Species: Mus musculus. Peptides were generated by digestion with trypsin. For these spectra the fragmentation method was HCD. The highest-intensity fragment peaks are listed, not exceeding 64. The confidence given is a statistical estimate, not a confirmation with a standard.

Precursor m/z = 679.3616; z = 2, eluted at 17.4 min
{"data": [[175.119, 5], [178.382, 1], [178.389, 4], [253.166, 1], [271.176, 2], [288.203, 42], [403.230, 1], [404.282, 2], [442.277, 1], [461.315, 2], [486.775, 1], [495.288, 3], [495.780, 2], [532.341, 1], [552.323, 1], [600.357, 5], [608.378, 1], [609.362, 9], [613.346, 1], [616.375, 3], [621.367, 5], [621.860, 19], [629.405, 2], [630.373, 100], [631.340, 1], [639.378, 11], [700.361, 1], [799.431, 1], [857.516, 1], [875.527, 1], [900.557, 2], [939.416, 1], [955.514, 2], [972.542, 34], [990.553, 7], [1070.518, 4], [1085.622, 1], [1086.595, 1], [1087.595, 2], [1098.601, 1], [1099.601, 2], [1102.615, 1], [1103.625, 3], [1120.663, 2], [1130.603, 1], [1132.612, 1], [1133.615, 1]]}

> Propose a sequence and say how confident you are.
[+304.2071]-RVS[+79.9663]VEDLR
Match probability: 0.99

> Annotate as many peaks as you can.
175.12 -> y1; 288.20 -> y2; 403.23 -> y3; 631.34 -> y5; 461.32 -> b1; 1070.52 -> b6; 271.18 -> y2-NH3; 700.36 -> y6-H3PO4; 799.43 -> y7-H3PO4; 629.41 -> b3-H3PO4; 857.52 -> b5-H3PO4; 972.54 -> b6-H3PO4; 486.78 -> b6-H3PO4++; 1085.62 -> b7-H3PO4; 630.37 -> p-H3PO4++

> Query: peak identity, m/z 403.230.
Assignment for m/z 403.230: y3, i.e. the last 3 residues (DLR), charge 1+.

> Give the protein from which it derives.
RNA-binding protein 12B-A (Rbm12b1, Q80YR9), residues 681 to 688; it is shared, with other genes numbering 1.

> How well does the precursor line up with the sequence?
The deviation from the calculated m/z of 679.3616 is -0.1 ppm.

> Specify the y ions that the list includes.
y1, y2, y3 and y5.